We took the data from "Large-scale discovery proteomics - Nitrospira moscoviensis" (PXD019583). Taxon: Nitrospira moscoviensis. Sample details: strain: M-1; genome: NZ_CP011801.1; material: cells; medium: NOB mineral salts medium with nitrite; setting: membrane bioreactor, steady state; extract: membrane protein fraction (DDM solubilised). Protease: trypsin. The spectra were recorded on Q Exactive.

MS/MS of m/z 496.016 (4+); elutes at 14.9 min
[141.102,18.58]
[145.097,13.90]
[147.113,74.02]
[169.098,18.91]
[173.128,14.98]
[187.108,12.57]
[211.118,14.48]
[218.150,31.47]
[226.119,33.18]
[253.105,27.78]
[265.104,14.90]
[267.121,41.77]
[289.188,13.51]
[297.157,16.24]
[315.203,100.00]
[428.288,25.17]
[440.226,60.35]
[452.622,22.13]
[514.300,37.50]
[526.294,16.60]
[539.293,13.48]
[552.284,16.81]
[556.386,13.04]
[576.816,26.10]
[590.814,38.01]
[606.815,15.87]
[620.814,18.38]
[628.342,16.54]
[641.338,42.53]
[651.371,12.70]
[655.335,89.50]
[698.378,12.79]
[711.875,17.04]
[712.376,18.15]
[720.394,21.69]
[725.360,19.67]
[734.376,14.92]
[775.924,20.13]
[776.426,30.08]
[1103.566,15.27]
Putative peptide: [+27.9949]-RTPGVGEHQLHINPQAAK (confidence 0.85)
Calculated mass: 1980.0290 Da
Neutral mass: 1980.035 Da
Order not fixed by the main ion series: R1-G4, G6-E7, H8-L10, P14-Q15
Assignments: [(147.113, "y1"), (440.226, "b4"), (514.300, "y5"), (218.150, "y2"), (725.360, "b7"), (620.814, "b11(2+)"), (552.284, "b10(2+)"), (628.342, "y6"), (297.157, "int. PQA"), (1103.566, "b10"), (734.376, "b13(2+)"), (145.097, "y3(2+)"), (289.188, "y3"), (539.293, "b5")]